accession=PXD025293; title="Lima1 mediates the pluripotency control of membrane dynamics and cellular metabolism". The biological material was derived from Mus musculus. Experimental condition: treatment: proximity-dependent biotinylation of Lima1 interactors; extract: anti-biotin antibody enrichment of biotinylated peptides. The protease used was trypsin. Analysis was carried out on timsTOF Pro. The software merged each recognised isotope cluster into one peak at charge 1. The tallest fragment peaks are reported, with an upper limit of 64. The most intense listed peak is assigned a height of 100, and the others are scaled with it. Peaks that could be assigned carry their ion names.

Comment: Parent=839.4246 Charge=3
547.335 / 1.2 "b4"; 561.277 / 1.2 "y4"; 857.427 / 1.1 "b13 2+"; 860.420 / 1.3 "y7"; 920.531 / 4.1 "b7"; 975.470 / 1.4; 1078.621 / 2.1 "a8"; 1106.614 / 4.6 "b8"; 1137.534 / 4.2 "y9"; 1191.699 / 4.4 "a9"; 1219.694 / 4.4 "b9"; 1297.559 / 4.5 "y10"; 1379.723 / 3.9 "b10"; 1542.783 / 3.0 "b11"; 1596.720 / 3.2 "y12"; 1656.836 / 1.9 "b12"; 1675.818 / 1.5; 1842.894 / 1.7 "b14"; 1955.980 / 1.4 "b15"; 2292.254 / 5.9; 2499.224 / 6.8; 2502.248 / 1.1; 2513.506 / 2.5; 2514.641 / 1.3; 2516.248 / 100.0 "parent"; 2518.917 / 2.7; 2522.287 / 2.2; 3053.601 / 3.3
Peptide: VRKYPYLWLC(+57.02)YNGEIYNHK, 99%
Precursor error: +1.9 ppm
Explained intensity: 84%
Cleavages seen: 10 of 18
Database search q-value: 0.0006
Protein: Asparagine synthetase [glutamine-hydrolyzing] (Asns, Q61024)
Position in protein: 64-82
Organism: Mus musculus
Neutral mass: 2515.252 Da